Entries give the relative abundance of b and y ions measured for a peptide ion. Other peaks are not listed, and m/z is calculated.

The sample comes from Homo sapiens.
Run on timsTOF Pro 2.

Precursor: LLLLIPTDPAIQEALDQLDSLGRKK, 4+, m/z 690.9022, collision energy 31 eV
227.175;0.11 b2
244.669;0.03 y4++
340.259;0.43 b3
344.727;0.30 y6++
453.344;1.00 b4
488.330;0.23 y4
566.428;0.63 b5
580.325;0.30 y10++
636.867;0.22 y11++
672.386;0.61 y12++
688.446;0.31 y6
736.907;0.31 y13++
764.528;0.21 b7
800.936;0.58 y14++
803.473;0.26 y7
857.478;0.31 y15++
879.555;0.31 b8
892.997;0.17 y16++
916.557;0.03 y8
941.523;0.34 y17++
976.608;0.17 b9
999.037;0.40 y18++
1047.645;0.29 b10
1049.561;0.30 y19++
1098.087;0.36 y20++
1154.629;0.25 y21++
1160.729;0.07 b11
1267.713;0.03 y23++
1272.727;0.08 y11

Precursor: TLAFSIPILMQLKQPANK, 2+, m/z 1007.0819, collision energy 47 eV
215.139;0.97 b2
261.156;0.52 y2
286.176;0.87 b3
429.246;1.00 y4
433.245;0.73 b4
520.277;0.90 b5
557.304;0.63 y5
633.361;0.65 b6
685.399;0.44 y6
798.483;0.50 y7
926.542;0.39 y8
956.582;0.66 b9
1057.582;0.28 y9
1087.622;0.54 b10
1170.666;0.21 y10
1215.681;0.61 b11
1283.750;0.45 y11
1328.765;0.07 b12
1380.803;0.89 y12
1580.919;0.71 y14

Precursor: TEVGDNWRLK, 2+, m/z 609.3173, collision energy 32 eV
330.166;0.94 b3
416.298;1.00 y3
602.377;0.48 y4
716.420;0.71 y5
831.447;0.80 y6
888.469;0.45 y7
958.438;0.94 b8
987.537;0.61 y8

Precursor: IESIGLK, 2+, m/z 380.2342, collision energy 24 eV
243.134;0.31 b2
317.218;0.42 y3
330.166;0.29 b3
430.302;0.28 y4
500.271;0.24 b5
517.334;0.55 y5
646.377;1.00 y6

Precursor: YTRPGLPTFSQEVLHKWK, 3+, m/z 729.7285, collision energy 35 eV
333.192;0.75 y2
393.219;1.00 b7++
443.743;0.62 b8++
461.287;0.30 y3
470.274;0.78 y7++
518.272;0.45 b4
560.793;0.62 b10++
598.346;0.45 y4
688.378;0.37 b6
750.404;0.40 y12++
810.498;0.90 y6
863.949;0.55 b15++
886.478;0.61 b8
939.541;0.45 y7
1033.547;0.45 b9
1067.600;0.68 y8
1301.700;0.15 y10

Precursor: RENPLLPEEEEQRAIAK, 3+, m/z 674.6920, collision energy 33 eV
331.234;0.09 y3
362.211;0.92 b6++
400.194;0.63 b3
539.780;0.95 b9++
558.372;0.37 y5
604.301;0.71 b10++
610.331;0.83 b5
650.331;0.75 y11++
706.873;0.92 y12++
723.415;1.00 b6
810.902;0.61 b13++
815.473;0.60 y7
846.421;0.52 b14++
902.963;0.45 b15++
933.484;0.47 y16++
938.482;0.72 b16++
944.516;0.81 y8
949.510;0.81 b8
1073.559;0.39 y9
1202.601;0.72 y10
1299.654;0.45 y11
1412.738;0.31 y12

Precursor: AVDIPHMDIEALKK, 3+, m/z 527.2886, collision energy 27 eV
275.208;0.07 y2
286.140;0.05 b3
351.231;0.03 y6++
388.292;0.03 y3
399.224;0.02 b4
440.205;0.06 b8++
459.329;0.03 y4
542.795;0.20 y9++
561.268;0.08 b10++
588.372;0.05 y5
591.321;1.00 y10++
633.336;0.03 b6
647.863;0.24 y11++
701.456;0.07 y6
705.376;0.95 y12++
754.911;0.34 y13++
764.376;0.02 b7
816.483;0.15 y7
879.403;0.04 b8
947.523;0.14 y8
1084.582;0.07 y9
1121.530;0.04 b10
1181.635;0.10 y10
1192.567;0.02 b11
1305.651;0.03 b12